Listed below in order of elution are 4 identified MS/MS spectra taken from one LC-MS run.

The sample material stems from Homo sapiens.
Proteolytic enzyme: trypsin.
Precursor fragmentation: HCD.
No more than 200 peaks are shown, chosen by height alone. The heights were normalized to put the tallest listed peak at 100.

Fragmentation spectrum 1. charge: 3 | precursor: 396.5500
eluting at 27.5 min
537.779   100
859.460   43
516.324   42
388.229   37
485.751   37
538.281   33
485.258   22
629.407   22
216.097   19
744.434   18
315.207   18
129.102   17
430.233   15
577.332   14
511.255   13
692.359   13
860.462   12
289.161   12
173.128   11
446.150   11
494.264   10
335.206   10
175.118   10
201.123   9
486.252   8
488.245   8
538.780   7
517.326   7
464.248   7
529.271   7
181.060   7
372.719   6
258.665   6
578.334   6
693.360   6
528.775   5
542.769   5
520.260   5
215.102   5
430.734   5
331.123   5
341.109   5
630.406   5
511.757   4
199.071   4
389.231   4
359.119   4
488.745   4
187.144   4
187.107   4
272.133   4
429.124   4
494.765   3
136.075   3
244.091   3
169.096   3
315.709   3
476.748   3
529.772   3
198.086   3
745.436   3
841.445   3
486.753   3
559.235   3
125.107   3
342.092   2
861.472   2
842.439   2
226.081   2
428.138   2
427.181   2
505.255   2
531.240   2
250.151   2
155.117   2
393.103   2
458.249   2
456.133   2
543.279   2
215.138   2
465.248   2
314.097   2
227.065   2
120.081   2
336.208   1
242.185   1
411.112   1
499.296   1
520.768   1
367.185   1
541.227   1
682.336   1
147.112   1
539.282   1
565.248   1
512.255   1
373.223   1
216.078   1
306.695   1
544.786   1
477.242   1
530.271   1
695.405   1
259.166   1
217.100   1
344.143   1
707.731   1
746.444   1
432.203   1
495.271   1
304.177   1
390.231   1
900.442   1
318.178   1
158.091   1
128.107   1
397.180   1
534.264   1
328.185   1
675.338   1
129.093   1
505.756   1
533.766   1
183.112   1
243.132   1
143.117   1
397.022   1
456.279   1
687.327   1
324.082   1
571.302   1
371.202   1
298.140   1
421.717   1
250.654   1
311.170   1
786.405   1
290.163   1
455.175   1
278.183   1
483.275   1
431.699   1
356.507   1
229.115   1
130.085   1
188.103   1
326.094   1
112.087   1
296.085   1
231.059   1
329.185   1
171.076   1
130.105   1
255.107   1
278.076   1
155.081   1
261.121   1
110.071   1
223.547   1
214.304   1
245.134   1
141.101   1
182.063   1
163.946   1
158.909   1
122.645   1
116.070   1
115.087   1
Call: LSQDDLEIVR
How sure: 90%
Not ruled out: none found
Calculated monoisotopic mass: 1186.6194 Da; Mass error: +7.4 ppm
Identified fragments:
  112.087 imm(R-NH3)
  158.091 y_1-NH3
  173.128 a_2
  175.118 y_1
  183.112 b_2-H2O
  201.123 b_2
  250.151 y_4-NH3++
  250.654 y_4-NH3++ isotope
  258.665 y_4++
  259.166 y_4++ isotope
  306.695 y_5-NH3++
  311.170 b_3-H2O
  315.207 y_5++
  315.709 y_5++ isotope
  372.719 y_6++
  373.223 y_6++ isotope
  421.717 y_7-NH3++
  427.181 b_4-NH3
  430.233 y_7++
  430.734 y_7++ isotope
  485.258 y_8-H2O++
  485.751 y_8-NH3++
  486.252 y_8-NH3++ isotope
  486.753 y_8-NH3++ 2nd isotope
  494.264 y_8++
  494.765 y_8++ isotope
  495.271 y_8++ 2nd isotope
  499.296 y_4-NH3
  516.324 y_4
  517.326 y_4 isotope
  528.775 y_9-H2O++
  529.271 y_9-NH3++
  529.772 y_9-NH3++ isotope
  530.271 y_9-NH3++ 2nd isotope
  537.779 y_9++
  538.281 y_9++ isotope
  538.780 y_9++ 2nd isotope
  539.282 y_9++ 3rd isotope
  541.227 b_5-H2O
  559.235 b_5
  629.407 y_5
  630.406 y_5 isotope
  744.434 y_6
  745.436 y_6 isotope
  746.444 y_6 2nd isotope
  841.445 y_7-H2O
  859.460 y_7
  860.462 y_7 isotope
  861.472 y_7 2nd isotope

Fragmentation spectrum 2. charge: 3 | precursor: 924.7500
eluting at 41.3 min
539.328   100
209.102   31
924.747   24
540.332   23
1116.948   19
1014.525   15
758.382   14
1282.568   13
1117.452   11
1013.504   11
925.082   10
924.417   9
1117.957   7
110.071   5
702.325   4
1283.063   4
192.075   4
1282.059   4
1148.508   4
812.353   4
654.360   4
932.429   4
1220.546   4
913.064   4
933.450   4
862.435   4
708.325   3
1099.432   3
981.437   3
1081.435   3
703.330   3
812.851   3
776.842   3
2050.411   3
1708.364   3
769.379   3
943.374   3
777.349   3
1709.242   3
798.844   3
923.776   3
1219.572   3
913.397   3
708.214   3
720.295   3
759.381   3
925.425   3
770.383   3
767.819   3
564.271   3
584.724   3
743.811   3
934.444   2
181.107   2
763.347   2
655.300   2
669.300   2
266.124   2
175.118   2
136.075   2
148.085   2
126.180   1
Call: AHGGPNFMMHSGISQASEYDDPPGLR selected as M+1
How sure: 90%
Not ruled out: none found
Calculated monoisotopic mass: 2770.2228 Da
Identified fragments:
  110.071 imm(H)
  136.075 imm(Y)
  175.118 y_1
  181.107 a_2
  209.102 b_2
  266.124 b_3
  539.328 y_5
  540.332 y_5 isotope
  654.360 y_6
  669.300 b_13++
  767.819 b_15-H2O++
  769.379 y_7
  770.383 y_7 isotope
  776.842 b_15++
  777.349 b_15++ isotope
  812.353 b_8
  924.417 prec+++
  924.747 prec+++ isotope
  925.082 prec+++ 2nd isotope
  925.425 prec+++ 3rd isotope
  932.429 y_8
  943.374 b_9
  1116.948 b_21++
  1117.452 b_21++ isotope
  1117.957 b_21++ 2nd isotope
  1148.508 y_10
  1219.572 y_11
  1282.059 y_24++
  1282.568 y_24++ isotope
  1283.063 y_24++ 2nd isotope

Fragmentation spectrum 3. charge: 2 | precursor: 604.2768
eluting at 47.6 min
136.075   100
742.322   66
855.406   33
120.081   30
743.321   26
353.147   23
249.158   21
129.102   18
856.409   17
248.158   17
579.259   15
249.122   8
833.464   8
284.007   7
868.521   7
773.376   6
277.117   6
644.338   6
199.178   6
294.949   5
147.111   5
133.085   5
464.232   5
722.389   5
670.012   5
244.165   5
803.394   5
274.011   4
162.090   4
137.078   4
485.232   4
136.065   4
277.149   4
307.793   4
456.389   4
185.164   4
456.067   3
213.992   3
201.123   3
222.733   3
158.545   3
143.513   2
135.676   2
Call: (+42.01)-FYLYDSETK
How sure: 99%
Not ruled out: none found
Calculated monoisotopic mass: 1206.5445 Da; Mass error: -4.5 ppm
Identified fragments:
  120.081 imm(F)
  129.102 y_1-H2O
  136.075 imm(Y)
  137.078 imm(Y) isotope
  147.111 y_1
  162.090 a_1
  248.158 y_2
  353.147 b_2
  464.232 y_4
  579.259 y_5
  742.322 y_6
  743.321 y_6 isotope
  855.406 y_7
  856.409 y_7 isotope

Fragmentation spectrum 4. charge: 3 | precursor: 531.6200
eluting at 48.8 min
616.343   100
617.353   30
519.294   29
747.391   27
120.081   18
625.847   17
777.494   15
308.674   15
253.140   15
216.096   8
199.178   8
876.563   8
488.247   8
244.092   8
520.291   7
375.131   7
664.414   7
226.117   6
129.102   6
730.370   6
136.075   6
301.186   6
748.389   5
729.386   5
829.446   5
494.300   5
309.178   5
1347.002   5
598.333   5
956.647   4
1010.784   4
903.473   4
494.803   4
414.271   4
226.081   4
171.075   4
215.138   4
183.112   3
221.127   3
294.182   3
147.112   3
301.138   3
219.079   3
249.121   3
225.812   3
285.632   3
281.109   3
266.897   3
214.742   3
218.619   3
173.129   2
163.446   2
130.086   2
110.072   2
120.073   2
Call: ILTNFTGVMPPQFK
How sure: 90%
Not ruled out: none found
Calculated monoisotopic mass: 1591.8432 Da; Mass error: -3.2 ppm
Identified fragments:
  120.081 imm(F)
  129.102 y_1-H2O
  130.086 y_1-NH3
  147.112 y_1
  199.178 a_2
  215.138 LT internal
  216.096 TN internal
  221.127 FT-CO internal
  226.117 PQ internal
  249.121 FT internal
  294.182 y_2
  308.674 y_5++
  309.178 y_5++ isotope
  519.294 y_4
  616.343 y_5
  729.386 b_7-H2O
  730.370 b_7-NH3
  747.391 b_7
  748.389 b_7 isotope
  829.446 b_8-NH3
  903.473 y_8